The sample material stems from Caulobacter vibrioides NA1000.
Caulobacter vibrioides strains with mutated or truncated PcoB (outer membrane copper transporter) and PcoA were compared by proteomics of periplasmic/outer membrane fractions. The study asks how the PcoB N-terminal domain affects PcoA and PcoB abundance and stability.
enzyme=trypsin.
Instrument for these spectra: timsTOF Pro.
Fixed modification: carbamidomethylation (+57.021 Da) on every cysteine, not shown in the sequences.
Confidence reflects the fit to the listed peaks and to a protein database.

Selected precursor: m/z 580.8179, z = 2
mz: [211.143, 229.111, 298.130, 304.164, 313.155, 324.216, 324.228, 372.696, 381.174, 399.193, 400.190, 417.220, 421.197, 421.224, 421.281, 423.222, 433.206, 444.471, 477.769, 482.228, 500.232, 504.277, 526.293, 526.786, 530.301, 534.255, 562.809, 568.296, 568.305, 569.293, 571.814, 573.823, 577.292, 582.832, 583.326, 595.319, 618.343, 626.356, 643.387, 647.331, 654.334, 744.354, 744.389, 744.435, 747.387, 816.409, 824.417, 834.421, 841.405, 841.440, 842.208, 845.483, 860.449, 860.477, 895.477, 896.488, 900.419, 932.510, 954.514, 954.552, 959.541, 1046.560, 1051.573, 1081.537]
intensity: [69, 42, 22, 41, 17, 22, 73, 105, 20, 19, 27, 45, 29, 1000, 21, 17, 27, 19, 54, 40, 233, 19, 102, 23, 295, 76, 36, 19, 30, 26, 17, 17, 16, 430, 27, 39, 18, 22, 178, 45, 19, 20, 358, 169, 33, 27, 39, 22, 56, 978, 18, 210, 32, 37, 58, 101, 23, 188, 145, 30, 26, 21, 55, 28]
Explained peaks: 417.22 y4 | 530.30 y5 +L | 643.39 y6 +I | 744.44 y7 +T | 845.48 y8 +T | 932.51 y9 +S | 400.19 y4-NH3 | 626.36 y6-NH3 | 500.23 b5-H2O | 571.81 prec-H2O^2+
Proposed peptide: DLSTTILNAGR (99%)
Molecular formula: C48H85N15O18
Mass error: +1.3 ppm
Source protein: Uncharacterized protein (CCNA_01025, A0A0H3C5A8)
Position in protein: 54-64
Protein's organism: Caulobacter vibrioides
Measured neutral mass: 1159.621 Da